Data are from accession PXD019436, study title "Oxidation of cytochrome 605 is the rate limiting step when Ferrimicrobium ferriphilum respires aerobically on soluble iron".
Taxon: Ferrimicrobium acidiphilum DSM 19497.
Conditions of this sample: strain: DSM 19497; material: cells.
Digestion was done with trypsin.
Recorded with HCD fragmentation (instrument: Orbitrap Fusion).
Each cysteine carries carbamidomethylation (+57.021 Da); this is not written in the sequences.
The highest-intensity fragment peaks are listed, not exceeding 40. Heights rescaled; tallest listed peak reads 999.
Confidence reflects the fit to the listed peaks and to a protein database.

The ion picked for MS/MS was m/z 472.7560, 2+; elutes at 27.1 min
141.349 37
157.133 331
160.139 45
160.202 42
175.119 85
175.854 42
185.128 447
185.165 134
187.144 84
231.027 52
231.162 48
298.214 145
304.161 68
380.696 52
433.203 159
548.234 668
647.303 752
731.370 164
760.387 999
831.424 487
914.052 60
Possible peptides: {"AIIDELDR": "90%"}
Chemical formula: C40H69N11O15; Calculated mass: 943.4975 Da; Bonds covered: 3 of 7; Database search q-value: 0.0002; Species: Ferrimicrobium acidiphilum
Peak assignments: 157.133 (a2) | 175.119 (y1) | 185.128 (b2) | 298.214 (b3) | 380.696 (y6^2+) | 647.303 (y5) | 760.387 (y6)